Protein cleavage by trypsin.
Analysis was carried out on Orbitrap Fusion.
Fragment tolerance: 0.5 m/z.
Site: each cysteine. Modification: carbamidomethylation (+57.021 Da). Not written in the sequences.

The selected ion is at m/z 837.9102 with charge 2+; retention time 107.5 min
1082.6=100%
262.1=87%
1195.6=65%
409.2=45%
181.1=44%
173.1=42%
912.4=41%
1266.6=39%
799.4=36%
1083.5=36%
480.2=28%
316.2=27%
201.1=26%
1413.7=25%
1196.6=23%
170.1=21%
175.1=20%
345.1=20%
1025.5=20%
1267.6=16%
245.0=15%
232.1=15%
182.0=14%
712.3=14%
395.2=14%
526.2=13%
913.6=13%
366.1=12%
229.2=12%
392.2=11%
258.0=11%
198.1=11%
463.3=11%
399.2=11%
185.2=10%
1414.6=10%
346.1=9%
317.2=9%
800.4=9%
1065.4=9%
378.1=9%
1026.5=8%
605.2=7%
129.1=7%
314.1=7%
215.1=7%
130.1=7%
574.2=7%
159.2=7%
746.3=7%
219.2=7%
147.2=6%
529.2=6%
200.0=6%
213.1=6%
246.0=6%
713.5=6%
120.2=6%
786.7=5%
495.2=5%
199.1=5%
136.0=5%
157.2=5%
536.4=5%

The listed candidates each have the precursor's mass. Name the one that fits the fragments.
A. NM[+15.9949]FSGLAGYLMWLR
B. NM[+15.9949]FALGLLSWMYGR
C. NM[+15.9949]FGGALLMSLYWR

Select B (NM[+15.9949]FALGLLSWMYGR). Totals of matched b and y ions: 6 for A, 15 for B and 6 for C.

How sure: 0.99
Assigned peaks:
mz,ion
175.1,y1
232.1,y2
395.2,y3
526.2,y4
712.3,y5
799.4,y6
912.4,y7
1025.5,y8
1082.6,y9
1195.6,y10
1266.6,y11
1413.7,y12
262.1,b2
409.2,b3
480.2,b4
157.2,y1-H2O
215.1,y2-NH3
378.1,y3-NH3
1065.4,y9-NH3
245.0,b2-NH3
392.2,b3-NH3
463.3,b4-NH3
746.3,b7-NH3
120.2,imm(F)
136.0,imm(Y)
159.2,imm(W)
713.5,y5 isotope
800.4,y6 isotope
913.6,y7 isotope
1026.5,y8 isotope
1083.5,y9 isotope
1196.6,y10 isotope
1267.6,y11 isotope
1414.6,y12 isotope